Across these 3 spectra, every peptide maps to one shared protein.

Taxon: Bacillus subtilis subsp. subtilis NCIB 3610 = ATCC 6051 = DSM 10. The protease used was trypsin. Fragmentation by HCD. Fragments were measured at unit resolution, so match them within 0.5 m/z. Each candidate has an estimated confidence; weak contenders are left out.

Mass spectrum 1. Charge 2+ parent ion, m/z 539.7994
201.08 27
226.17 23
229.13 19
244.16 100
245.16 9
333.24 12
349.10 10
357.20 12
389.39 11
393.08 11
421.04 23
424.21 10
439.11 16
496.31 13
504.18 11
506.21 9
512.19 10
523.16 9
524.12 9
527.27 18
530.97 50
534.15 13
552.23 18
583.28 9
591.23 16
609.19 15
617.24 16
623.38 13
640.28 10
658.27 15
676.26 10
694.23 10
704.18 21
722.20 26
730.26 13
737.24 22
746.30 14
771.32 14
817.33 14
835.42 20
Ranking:
1. EGDHIGILPK: firm, 99%
Explained peaks: 244.16 y2, 357.20 y3, 527.27 y5, 640.28 y6, 389.39 y7 2+, 439.11 b4, 552.23 b5, 609.19 b6, 835.42 b8, 226.17 y2-H2O, 623.38 y6-NH3, 421.04 b4-H2O, 534.15 b5-H2O, 591.23 b6-H2O, 817.33 b8-H2O, 530.97 parent-H2O 2+

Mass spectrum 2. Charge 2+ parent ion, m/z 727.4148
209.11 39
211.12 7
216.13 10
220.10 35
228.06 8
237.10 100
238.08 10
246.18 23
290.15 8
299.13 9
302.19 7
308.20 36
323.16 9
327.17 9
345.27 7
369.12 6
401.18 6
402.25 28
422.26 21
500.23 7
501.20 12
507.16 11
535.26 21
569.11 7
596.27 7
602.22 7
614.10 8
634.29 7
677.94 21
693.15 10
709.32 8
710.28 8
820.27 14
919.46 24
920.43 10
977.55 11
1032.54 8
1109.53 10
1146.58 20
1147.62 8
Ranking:
1. VHANIVSMTVGVVK: firm, 99%
Explained peaks: 246.18 y2, 345.27 y3, 402.25 y4, 501.20 y5, 602.22 y6, 919.46 y9, 1032.54 y10, 1146.58 y11, 677.94 y13 2+, 237.10 b2, 308.20 b3, 422.26 b4, 535.26 b5, 634.29 b6, 1109.53 b11, 228.06 y2-H2O, 327.17 y3-H2O, 290.15 b3-H2O, 209.11 a2, 920.43 y9 M+1, 1147.62 y11 M+1

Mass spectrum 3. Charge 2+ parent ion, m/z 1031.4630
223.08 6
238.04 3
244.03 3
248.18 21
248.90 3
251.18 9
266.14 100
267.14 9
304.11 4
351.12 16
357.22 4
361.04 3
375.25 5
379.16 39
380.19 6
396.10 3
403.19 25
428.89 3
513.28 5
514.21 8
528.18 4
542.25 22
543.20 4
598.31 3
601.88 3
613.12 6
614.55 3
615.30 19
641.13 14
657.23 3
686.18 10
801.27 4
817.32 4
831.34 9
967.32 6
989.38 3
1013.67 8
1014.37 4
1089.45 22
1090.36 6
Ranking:
1. GAHIYVC(+57.02)GDGSQMAPDVER: firm, 99%
Explained peaks: 304.11 y2, 403.19 y3, 615.30 y5, 686.18 y6, 817.32 y7, 1089.45 y10, 967.32 y17 2+, 266.14 b3, 379.16 b4, 542.25 b5, 641.13 b6, 801.27 b7, 598.31 y5-NH3, 1014.37 y9-H2O, 248.18 b3-H2O, 361.04 b4-H2O, 238.04 a3, 351.12 a4, 514.21 a5, 380.19 b4 M+1, 543.20 b5 M+1, 1090.36 y10 M+1

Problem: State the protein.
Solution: Bifunctional cytochrome P450/NADPH--P450 reductase 2 (cypB, O08336).

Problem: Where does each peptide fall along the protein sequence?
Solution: EGDHIGILPK (700-709), VHANIVSMTVGVVK (842-855), GAHIYVCGDGSQMAPDVER (998-1016).

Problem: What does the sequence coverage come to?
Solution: In residues: 43 of 1054, or 4%.